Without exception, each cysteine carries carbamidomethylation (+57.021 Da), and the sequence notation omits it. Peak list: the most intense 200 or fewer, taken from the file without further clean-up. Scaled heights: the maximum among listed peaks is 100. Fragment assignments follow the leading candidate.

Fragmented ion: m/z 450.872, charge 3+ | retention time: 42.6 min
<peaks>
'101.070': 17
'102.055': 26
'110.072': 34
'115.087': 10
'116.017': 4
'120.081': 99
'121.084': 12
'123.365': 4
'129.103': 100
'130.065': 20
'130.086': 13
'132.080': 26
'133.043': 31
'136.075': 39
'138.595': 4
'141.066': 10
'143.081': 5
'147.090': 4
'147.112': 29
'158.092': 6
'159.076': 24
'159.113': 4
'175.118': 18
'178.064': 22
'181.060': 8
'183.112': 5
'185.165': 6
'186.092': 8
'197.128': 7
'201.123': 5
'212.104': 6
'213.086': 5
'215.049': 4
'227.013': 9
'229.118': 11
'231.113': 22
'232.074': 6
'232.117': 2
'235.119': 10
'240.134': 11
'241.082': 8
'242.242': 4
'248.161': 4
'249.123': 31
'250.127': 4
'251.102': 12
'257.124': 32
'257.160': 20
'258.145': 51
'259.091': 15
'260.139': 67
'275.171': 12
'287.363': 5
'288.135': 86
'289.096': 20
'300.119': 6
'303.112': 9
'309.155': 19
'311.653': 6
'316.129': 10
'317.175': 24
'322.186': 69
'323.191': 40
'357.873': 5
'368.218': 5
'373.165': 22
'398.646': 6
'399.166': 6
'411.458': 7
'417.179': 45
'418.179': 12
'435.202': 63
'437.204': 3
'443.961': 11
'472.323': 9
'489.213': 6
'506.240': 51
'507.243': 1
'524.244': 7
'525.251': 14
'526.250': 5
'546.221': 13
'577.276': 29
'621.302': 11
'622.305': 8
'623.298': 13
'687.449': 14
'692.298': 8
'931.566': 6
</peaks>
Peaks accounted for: 147.112 (y1), 275.171 (y2), 435.202 (y3), 506.240 (y4), 577.276 (y5), 692.298 (y6), 288.135 (b2), 417.179 (b3), 546.221 (b4), 129.103 (y1-H2O), 130.086 (y1-NH3), 257.160 (y2-H2O), 258.145 (y2-NH3), 489.213 (y4-NH3), 399.166 (b3-H2O), 260.139 (a2), 303.112 (int(AAC)), 101.070 (immonium Q), 102.055 (immonium E), 133.043 (immonium C(cam)), 418.179 (b3 13C), 507.243 (y4 13C)
Suggested sequence: TWEELDAACQK [0.99]
Mods: only the fixed ones
Molecular formula: C57H87N15O21S
Theoretical neutral mass: 1349.5922 Da
Intensity explained: 43%
Cleavages seen: 9 of 10
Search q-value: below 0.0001
Measured neutral mass: 1349.594 Da
Stretches of unproven order: T1-W2

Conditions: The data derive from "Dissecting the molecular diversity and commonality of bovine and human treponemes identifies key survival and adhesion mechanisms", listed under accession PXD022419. Conditions of this sample: material: cell pellet. Proteins were proteolysed with trypsin. MS used: Q Exactive.